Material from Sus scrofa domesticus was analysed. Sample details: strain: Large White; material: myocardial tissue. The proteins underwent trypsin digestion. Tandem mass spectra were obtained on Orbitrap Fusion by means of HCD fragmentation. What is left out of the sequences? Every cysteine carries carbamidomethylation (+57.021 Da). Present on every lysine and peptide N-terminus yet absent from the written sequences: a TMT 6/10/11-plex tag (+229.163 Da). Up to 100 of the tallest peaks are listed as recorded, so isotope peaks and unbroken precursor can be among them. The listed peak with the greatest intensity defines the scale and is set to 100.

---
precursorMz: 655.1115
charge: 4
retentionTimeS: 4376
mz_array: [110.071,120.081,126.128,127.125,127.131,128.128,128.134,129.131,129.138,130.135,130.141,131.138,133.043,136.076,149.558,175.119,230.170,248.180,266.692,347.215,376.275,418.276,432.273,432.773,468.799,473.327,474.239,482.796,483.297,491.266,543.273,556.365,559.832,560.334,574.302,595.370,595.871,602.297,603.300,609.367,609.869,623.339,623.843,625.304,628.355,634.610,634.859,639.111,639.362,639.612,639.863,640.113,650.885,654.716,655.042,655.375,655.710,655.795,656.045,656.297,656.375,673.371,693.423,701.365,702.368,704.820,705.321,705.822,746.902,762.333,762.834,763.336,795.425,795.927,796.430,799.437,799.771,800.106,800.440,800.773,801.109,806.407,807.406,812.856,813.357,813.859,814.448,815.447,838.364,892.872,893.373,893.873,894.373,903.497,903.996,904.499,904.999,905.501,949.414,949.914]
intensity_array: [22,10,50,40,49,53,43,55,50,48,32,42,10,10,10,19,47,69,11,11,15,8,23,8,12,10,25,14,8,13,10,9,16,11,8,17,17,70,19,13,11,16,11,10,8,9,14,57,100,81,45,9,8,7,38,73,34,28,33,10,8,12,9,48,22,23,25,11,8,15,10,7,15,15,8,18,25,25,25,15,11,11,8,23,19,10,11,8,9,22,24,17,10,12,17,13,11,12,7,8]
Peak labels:
  120.081 immonium F
  126.128 tag reporter
  127.125 tag reporter
  127.131 tag reporter
  128.128 tag reporter
  128.134 tag reporter
  129.131 tag reporter
  129.138 tag reporter
  130.135 tag reporter
  130.141 tag reporter
  131.138 tag reporter
  175.119 y1
  230.170 cleaved tag
  266.692 y2++
  432.273 b3++
  432.773 b3++ iso1
  482.796 b4++
  483.297 b4++ iso1
  559.832 b6++
  560.334 b6++ iso1
  609.367 b7++
  609.869 b7++ iso1
  639.111 precursor-CH4SO++++
  639.362 precursor-CH4SO++++ iso1
  639.612 precursor-CH4SO++++ iso2
  639.863 precursor-CH4SO++++ iso3
Proposed sequence: KFETPGVM[+15.9949]QFTSEEKR (90%)
Formula: C108[13C]12H192N25[15N]3O34S
Theoretical neutral mass: 2616.4190 Da
Observed mass: 2616.417 Da
Residues whose order the peaks leave open: K1-E3, P5-G6, M8-E14